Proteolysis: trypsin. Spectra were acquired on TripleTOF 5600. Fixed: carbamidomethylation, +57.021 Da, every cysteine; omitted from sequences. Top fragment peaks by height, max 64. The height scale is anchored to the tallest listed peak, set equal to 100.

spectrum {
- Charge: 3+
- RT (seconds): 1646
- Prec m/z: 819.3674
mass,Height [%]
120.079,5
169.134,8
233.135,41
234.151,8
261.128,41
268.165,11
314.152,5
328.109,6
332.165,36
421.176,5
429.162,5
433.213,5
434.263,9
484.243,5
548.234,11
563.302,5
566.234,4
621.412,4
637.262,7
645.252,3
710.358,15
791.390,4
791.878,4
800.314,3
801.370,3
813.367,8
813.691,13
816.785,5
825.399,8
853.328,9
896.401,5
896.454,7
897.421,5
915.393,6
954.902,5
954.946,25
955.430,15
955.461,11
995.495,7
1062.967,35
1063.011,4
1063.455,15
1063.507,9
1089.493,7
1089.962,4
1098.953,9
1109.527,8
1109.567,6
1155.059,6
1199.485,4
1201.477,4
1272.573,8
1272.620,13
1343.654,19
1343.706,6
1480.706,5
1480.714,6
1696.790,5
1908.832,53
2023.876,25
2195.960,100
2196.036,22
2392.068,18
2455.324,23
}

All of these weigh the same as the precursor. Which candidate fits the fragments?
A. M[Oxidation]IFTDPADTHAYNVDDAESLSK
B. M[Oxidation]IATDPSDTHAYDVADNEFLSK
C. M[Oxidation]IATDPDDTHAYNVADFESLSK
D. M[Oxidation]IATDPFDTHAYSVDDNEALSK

The peptide is M[Oxidation]IATDPDDTHAYNVADFESLSK (C). Matching b and y ions: 4 for A, 9 for B, 21 for C and 9 for D.

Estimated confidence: 0.98
Matched peaks: y20 2195.960, y17 1908.832, a2 233.135, b2 261.128, b3 332.165, y19++ 1062.967, y17++ 954.946, y18 2023.876, y12 1343.654, y6 710.358, precursor-NH3+++ 813.691, y11 1272.620, b3-CH4SO 268.165, b5 548.234, y4 434.263, y7 825.399, precursor-H2O+++ 813.367, internal-PDDTHA 637.262, y8 896.454, y20-H2O++ 1089.493, y9 995.495, y10 1109.567, b4 433.213, immonium F 120.079, b3-H2O 314.152, internal-TDPD 429.162, y15 1696.790, b5-CH4SO 484.243, y5 563.302, y13 1480.706, y20-NH3++ 1089.962, y14++ 791.390